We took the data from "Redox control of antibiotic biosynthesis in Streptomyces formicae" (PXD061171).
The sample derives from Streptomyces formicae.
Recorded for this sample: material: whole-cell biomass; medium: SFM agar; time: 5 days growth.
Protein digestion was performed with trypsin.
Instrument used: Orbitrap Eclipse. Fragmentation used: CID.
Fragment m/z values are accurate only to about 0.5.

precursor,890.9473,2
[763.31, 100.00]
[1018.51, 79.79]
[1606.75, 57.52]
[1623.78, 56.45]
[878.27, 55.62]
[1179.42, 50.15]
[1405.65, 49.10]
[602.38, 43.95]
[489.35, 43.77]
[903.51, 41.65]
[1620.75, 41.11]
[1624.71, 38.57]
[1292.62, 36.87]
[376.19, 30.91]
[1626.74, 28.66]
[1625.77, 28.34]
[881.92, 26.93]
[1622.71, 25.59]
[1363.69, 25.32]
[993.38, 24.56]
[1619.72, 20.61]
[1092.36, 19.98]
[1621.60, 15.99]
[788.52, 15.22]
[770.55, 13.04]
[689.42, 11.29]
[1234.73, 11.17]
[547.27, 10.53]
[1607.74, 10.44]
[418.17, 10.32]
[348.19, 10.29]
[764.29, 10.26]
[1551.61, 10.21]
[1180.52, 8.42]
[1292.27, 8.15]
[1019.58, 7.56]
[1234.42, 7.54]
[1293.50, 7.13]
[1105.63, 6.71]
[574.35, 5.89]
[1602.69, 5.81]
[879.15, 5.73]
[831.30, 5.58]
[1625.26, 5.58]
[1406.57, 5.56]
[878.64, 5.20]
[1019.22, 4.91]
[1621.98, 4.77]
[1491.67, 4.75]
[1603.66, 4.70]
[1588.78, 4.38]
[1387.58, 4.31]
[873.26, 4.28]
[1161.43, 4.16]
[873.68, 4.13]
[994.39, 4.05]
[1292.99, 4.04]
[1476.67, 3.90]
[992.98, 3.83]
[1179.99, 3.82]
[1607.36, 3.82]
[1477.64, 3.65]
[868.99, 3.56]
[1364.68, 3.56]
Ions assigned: y3 418.17, y4 547.27, y6 763.31, y7 878.27, y8 993.38, y9 1092.36, y10 1179.42, y11 1292.62, y12 1405.65, b1 376.19, b2 489.35, b3 602.38, b4 689.42, b5 788.52, b6 903.51, b7 1018.51, b8 1105.63, b9 1234.73, b10 1363.69, b11 1491.67, b12 1606.75, y10-H2O 1161.43, y12-H2O 1387.58, b5-H2O 770.55, b12-H2O 1588.78, a1 348.19, a3 574.35, prec-H2O^2+ 881.92, y6 M+1 764.29, y8 M+1 994.39, b10 M+1 1364.68, y12 M+1 1406.57
Likeliest peptide: [TMTpro]-ALLSVDDSEEQDR
Estimated confidence: 0.99
Mods: a TMTpro tag on the N-terminus
Formula: C67[13C]7H122N18[15N]2O30
Theoretical neutral mass: 1779.8811 Da
Precursor error: -0.6 ppm
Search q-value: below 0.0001
Source protein: Chromosome (Plasmid) partitioning protein ParB (KY5_4056c, A0A291QC70)
Position in protein: 245-257
Species: Streptomyces formicae
Residues the ladder does not order: none